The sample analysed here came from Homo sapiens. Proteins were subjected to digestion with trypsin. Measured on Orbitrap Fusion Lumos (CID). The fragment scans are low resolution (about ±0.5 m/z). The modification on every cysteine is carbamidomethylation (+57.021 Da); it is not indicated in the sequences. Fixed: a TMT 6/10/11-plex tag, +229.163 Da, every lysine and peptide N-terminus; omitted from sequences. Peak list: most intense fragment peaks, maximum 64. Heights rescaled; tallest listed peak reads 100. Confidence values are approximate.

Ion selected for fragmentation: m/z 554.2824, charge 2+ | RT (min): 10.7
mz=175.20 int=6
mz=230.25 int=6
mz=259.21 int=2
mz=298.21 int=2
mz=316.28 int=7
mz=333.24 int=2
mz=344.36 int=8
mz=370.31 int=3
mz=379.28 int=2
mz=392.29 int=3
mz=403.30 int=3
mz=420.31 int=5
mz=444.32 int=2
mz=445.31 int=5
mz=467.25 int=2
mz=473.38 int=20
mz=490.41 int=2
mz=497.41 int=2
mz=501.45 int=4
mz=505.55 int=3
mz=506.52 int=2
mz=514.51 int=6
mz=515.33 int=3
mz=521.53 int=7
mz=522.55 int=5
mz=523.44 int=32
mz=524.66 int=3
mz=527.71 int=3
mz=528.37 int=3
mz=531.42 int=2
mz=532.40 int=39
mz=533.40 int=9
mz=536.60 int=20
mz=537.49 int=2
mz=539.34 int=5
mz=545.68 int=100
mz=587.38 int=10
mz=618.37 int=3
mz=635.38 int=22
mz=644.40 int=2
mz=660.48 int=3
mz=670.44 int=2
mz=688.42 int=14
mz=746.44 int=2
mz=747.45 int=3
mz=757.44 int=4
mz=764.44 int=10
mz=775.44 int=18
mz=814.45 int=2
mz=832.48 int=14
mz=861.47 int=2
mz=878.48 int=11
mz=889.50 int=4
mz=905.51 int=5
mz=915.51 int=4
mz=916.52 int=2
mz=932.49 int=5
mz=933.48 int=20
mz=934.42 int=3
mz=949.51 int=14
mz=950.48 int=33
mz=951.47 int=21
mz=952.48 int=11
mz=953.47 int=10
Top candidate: NENTSGTR (confident)
Modifications: only the fixed ones
Elemental formula: C40[13C]4H75N14[15N]O18
Theoretical neutral mass: 1106.5519 Da
Error: -1.5 ppm
Matched intensity: 48%
Backbone bonds with an ion: 7 of 7
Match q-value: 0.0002
Protein: Dual E2 ubiquitin-conjugating enzyme/E3 ubiquitin-protein ligase BIRC6 (BIRC6, Q9NR09)
Position in protein: 1278-1285
Species: Homo sapiens
Precursor neutral mass: 1106.550 Da
Explained peaks: y1 = 175.20, y2-NH3 = 259.21, y3 = 333.24, b1 = 344.36, y4-NH3 = 403.30, y4 = 420.31, a2 = 445.31, b2 = 473.38, prec-H2O++ = 545.68, b3 = 587.38, y6-NH3 = 618.37, y6 = 635.38, b4-H2O = 670.44, b4 = 688.42, y7-H2O = 746.44, b5-H2O = 757.44, y7 = 764.44, b5 = 775.44, b6-H2O = 814.45, b6 = 832.48, a7 = 905.51, b7-H2O = 915.51, b7 = 933.48, b7 isotope = 934.42